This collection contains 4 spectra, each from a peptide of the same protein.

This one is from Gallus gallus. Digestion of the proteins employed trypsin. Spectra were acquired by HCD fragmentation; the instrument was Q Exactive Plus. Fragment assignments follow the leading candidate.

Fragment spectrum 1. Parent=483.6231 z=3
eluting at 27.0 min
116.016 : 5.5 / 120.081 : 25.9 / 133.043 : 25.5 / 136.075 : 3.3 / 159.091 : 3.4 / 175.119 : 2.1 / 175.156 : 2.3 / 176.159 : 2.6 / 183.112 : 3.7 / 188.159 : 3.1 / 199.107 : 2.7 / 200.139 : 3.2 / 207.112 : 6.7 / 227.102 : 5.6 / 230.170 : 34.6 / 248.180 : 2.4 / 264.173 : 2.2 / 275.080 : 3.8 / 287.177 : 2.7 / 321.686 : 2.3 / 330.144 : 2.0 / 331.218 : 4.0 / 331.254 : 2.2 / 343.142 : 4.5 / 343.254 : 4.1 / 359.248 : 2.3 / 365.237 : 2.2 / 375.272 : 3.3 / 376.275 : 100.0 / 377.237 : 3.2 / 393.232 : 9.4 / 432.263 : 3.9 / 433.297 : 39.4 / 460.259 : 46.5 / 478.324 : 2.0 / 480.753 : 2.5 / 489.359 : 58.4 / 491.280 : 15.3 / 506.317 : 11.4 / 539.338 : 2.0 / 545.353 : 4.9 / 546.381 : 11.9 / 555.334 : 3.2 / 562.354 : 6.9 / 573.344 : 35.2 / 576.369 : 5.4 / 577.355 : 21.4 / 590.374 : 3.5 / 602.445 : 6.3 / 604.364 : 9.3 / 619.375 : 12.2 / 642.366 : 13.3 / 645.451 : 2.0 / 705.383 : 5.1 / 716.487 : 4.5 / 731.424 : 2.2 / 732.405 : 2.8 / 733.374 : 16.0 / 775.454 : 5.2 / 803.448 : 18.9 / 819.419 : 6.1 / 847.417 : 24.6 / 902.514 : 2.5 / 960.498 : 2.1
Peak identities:
- 376.275: y1
- 489.359: y2
- 602.445: y3
- 716.487: y4
- 331.218: b1
- 460.259: b2
- 573.344: b3
- 733.374: b4
- 847.417: b5
- 960.498: b6
- 359.248: y1-NH3
- 555.334: b3-H2O
- 432.263: a2
- 545.353: a3
- 705.383: a4
- 819.419: a5
- 275.080: int C[Carbamidomethyl]N
- 133.043: imm. C(cam)
- 230.170: cleaved tag
ID: [TMT6plex]-TELC[Carbamidomethyl]NLLK[TMT6plex]
Posterior probability: 99%
Alternatives: none

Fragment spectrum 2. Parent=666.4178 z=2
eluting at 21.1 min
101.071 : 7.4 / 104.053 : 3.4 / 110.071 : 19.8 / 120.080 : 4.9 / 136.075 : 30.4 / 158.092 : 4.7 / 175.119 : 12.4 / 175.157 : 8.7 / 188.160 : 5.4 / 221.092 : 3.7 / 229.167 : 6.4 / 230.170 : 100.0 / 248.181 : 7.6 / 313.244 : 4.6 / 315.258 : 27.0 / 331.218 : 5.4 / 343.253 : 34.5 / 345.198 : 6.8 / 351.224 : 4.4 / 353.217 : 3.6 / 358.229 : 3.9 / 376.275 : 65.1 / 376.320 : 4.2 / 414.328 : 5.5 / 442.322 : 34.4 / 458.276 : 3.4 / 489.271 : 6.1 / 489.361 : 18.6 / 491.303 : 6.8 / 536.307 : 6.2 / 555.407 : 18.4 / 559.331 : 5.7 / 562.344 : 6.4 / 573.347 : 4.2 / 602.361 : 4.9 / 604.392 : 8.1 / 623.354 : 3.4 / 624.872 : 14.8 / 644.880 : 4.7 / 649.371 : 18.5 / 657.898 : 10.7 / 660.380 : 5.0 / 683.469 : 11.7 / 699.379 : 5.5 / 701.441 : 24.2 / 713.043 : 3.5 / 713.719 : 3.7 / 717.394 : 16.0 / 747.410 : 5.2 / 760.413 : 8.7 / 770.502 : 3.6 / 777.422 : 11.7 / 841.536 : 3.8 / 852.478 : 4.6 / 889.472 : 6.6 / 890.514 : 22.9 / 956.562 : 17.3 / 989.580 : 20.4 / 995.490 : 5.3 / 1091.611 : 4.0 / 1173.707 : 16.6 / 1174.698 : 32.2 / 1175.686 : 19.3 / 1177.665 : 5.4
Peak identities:
- 376.275: y1
- 491.303: y2
- 562.344: y3
- 649.371: y4
- 777.422: y5
- 890.514: y6
- 989.580: y7
- 343.253: b1
- 442.322: b2
- 555.407: b3
- 683.469: b4
- 770.502: b5
- 841.536: b6
- 956.562: b7
- 760.413: y5-NH3
- 315.258: a1
- 414.328: a2
- 657.898: p-NH3^2
- 101.071: imm. Q
- 230.170: cleaved tag
ID: [TMT6plex]-IVLQSADK[TMT6plex]
Posterior probability: 99%
Alternatives: none
Probable co-eluting peptide: [TMT6plex]-DLTTGYDSSQPDLK[TMT6plex] [z=3] - y2 489.361, b3 559.331, b4 660.380, y4 701.441, b5 717.394, b7 995.490

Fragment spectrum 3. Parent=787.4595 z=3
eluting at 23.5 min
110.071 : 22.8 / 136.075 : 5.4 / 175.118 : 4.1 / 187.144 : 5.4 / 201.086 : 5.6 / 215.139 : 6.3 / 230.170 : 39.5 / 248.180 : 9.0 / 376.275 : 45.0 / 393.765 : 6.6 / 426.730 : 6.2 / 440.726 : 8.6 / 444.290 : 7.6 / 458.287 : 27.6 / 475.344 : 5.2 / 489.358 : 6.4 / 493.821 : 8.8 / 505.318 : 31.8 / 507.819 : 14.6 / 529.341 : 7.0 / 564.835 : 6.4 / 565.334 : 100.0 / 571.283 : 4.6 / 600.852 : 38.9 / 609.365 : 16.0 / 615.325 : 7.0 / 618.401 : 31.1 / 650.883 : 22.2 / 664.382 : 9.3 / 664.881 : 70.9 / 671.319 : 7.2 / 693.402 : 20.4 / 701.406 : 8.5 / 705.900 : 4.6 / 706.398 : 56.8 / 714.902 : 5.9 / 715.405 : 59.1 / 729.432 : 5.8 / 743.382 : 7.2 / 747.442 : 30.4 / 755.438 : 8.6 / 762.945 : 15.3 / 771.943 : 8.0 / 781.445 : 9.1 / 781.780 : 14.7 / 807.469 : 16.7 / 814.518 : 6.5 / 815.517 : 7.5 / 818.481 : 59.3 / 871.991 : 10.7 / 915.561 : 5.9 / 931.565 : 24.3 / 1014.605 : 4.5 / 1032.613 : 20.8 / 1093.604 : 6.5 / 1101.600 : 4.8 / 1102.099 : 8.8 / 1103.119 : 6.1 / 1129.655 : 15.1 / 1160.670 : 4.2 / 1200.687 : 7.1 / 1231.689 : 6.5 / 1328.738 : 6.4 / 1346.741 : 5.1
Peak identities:
- 376.275: y1
- 505.318: y2
- 618.401: y3
- 747.442: y4
- 818.481: y5
- 931.565: y6
- 1032.613: y7
- 1160.670: y8
- 1346.741: y10
- 393.765: b3^2
- 915.561: b4
- 458.287: b4^2
- 507.819: b5^2
- 1129.655: b6
- 565.334: b6^2
- 1200.687: b7
- 600.852: b7^2
- 664.881: b8^2
- 715.405: b9^2
- 771.943: b10^2
- 807.469: b11^2
- 871.991: b12^2
- 729.432: y4-H2O
- 1014.605: y7-H2O
- 706.398: b9-H2O^2
- 762.945: b10-H2O^2
- 781.780: p-NH3^3
- 187.144: int TI-CO
- 201.086: int AE
- 215.139: int TI
- 230.170: cleaved tag
ID: [TMT6plex]-K[TMT6plex]AQEVDAQTIAELEK[TMT6plex]
Posterior probability: 99%
Alternatives: none

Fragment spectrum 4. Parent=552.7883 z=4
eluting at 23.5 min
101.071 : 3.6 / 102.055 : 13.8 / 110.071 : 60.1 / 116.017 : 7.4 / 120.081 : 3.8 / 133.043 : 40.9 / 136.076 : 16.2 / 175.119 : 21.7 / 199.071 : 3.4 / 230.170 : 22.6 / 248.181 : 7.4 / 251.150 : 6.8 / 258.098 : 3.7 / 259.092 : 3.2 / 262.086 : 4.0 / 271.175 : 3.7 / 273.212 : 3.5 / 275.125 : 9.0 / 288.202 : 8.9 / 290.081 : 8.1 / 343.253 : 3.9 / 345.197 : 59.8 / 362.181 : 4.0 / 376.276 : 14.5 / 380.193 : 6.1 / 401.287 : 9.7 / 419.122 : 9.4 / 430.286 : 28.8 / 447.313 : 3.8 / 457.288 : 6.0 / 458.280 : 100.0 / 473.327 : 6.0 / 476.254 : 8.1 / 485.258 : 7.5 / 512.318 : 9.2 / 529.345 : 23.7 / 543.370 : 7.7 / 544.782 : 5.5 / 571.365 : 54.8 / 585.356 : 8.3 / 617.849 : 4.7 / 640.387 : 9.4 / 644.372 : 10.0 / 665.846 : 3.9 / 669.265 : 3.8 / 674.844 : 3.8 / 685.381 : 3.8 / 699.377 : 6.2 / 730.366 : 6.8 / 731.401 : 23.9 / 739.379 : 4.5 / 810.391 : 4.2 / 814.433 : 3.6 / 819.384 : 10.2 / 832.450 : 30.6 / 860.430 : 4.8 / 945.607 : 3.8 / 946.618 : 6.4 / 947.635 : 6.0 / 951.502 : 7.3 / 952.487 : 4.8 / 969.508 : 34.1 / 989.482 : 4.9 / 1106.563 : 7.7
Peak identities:
- 175.119: y1
- 288.202: y2
- 401.287: y3
- 529.345: y4
- 644.372: y5
- 832.450: y7
- 969.508: y8
- 485.258: y8^2
- 1106.563: y9
- 819.384: y13^2
- 345.197: b1
- 458.280: b2
- 571.365: b3
- 731.401: b4
- 860.430: b5
- 989.482: b6
- 271.175: y2-NH3
- 512.318: y4-NH3
- 814.433: y7-H2O
- 951.502: y8-H2O
- 952.487: y8-NH3
- 476.254: y8-H2O^2
- 544.782: y9-H2O^2
- 665.846: y11-H2O^2
- 730.366: b10-H2O^2
- 430.286: a2
- 543.370: a3
- 251.150: int LH
- 259.092: int EE
- 262.086: int C[Carbamidomethyl]E-CO
- 275.125: int HH
- 290.081: int C[Carbamidomethyl]E
- 362.181: int ELH-H2O
- 380.193: int ELH
- 419.122: int C[Carbamidomethyl]EE
- 101.071: imm. Q
- 102.055: imm. E
- 110.071: imm. H
- 133.043: imm. C(cam)
- 230.170: cleaved tag
ID: [TMT6plex]-DLLC[Carbamidomethyl]EELHHTSDQLIR
Posterior probability: 99%
Alternatives: none

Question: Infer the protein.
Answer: Kinesin family member 15 (KIF15, A0A8V0Z5V9).

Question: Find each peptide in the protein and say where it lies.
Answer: KAQEVDAQTIAELEK (543-557), IVLQSADK (813-820), TELCNLLK (905-912), DLLCEELHHTSDQLIR (1068-1083).

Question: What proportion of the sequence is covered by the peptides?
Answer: Residues covered: 47; residues in the protein: 1406; coverage: 3%.